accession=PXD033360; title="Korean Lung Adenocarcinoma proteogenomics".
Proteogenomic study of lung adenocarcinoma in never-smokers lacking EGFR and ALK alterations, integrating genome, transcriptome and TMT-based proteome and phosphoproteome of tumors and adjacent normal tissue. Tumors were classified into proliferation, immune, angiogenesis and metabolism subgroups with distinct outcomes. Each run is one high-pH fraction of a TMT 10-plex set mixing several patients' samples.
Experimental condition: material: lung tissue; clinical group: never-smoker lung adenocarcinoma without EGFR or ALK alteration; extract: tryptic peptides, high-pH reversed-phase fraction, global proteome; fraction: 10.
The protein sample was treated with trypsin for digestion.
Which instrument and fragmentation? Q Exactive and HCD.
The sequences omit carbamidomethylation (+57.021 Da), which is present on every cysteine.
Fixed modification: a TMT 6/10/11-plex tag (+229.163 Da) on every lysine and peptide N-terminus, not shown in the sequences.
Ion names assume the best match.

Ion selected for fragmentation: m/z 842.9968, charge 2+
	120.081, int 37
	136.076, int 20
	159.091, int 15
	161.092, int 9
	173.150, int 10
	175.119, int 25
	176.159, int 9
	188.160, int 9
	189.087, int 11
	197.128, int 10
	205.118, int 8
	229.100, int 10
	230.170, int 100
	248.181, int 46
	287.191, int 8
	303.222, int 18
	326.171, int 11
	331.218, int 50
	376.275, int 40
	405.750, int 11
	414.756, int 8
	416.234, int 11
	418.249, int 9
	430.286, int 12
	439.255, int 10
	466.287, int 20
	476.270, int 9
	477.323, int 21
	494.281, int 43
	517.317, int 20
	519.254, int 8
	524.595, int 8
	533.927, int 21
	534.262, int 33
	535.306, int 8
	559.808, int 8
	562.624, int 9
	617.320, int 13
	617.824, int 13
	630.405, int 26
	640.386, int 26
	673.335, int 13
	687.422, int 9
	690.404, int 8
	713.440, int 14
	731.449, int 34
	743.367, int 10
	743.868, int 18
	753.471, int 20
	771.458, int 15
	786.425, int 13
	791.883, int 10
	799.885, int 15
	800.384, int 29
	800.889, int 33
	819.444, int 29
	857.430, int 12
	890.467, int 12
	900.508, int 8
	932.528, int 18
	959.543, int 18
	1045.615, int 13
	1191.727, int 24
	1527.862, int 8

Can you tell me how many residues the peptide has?
Residue count: 10.

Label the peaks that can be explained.
136.08 = Imm-Y, 230.17 = tag ion, 303.22 = a1, 326.17 = int PVE, 331.22 = b1, 376.28 = y1, 439.26 = int PVEI, 466.29 = a2, 476.27 = b2-H2O, 477.32 = y2, 494.28 = b2, 640.39 = y3, 690.40 = b4, 753.47 = y4, 819.44 = b5, 932.53 = b6, 1045.62 = b7, 1191.73 = y8

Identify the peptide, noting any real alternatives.
- TYPVEILYTK [0.99]

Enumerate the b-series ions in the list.
b1, b2, b4, b5, b6 and b7.